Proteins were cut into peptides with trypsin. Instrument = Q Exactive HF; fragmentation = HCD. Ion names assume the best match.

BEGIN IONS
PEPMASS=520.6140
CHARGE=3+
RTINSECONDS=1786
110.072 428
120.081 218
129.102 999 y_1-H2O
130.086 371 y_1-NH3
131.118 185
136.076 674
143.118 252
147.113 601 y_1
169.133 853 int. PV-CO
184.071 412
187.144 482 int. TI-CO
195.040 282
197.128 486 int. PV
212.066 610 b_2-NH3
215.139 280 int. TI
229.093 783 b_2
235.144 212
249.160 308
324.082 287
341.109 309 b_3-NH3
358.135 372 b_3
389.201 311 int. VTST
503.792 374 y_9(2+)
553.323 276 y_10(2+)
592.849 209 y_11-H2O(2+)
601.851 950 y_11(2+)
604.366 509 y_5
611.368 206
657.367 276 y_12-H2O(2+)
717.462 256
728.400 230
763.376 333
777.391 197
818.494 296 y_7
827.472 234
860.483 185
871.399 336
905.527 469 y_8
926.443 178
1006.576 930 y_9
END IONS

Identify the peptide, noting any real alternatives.
NNEPVTSTITKVEK (0.99)

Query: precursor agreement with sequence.
The calculated value is m/z 520.6140, and the resulting error is -0.1 ppm.

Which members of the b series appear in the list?
b2 and b3.

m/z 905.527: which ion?
m/z: 905.527 | Ion: y_8 | Description: the last 8 residues (STITKVEK), charge 1+